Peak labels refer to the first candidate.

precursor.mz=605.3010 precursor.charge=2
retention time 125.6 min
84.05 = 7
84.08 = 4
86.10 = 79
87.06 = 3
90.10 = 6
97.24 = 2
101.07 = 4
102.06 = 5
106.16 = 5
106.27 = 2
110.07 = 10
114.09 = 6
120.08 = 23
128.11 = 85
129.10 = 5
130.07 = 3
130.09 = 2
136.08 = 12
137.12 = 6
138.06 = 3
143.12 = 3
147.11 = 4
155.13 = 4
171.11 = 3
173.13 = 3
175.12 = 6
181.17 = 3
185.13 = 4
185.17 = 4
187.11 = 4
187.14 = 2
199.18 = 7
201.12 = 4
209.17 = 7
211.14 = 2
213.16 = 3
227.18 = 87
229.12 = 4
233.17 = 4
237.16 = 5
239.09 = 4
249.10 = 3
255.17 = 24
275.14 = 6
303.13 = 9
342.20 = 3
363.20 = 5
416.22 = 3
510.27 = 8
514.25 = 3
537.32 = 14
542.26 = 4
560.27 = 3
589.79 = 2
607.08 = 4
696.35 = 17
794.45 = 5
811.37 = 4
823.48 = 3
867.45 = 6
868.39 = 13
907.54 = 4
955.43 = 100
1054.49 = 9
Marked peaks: 955.43 [y8], 227.18 [a2], 128.11 [a1], 86.10 [L/I immonium], 255.17 [b2], 120.08 [F immonium], 696.35 [y5], 868.39 [y7], 1054.49 [y9], 510.27 [y4], 175.12 [y1], 237.16 [b2-H2O], 363.20 [y3], 811.37 [y6], 187.11 [int(VS)], 342.20 [b3], 514.25 [b5]
Assignment: (+42.01)-LVSGDWFTSR (85%); else none of these (15%)
Mods: acetylation on the N-terminus
Elemental formula: C55H80N14O17
Theoretical neutral mass: 1208.5826 Da
Error: +4.0 ppm
Backbone bonds with an ion: 8 of 9
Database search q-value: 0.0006
Taxon: Drosophila melanogaster
Stretches of unproven order: T8-S9

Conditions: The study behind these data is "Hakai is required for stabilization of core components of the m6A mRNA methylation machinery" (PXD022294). The sample derives from Drosophila melanogaster. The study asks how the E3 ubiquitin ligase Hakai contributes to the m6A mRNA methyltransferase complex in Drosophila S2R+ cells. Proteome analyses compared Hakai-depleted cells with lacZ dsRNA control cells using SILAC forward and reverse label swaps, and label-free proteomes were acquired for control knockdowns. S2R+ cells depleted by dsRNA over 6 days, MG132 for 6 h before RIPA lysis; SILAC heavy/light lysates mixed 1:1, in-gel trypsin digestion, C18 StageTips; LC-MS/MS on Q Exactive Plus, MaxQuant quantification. Conditions of this sample: strain: S2R+; material: cells; silac mix: Hakai knockdown (heavy) vs lacZ control knockdown (light), forward. Enzymatic digestion was performed using trypsin. Precursors were fragmented using HCD; instrument: Q Exactive Plus.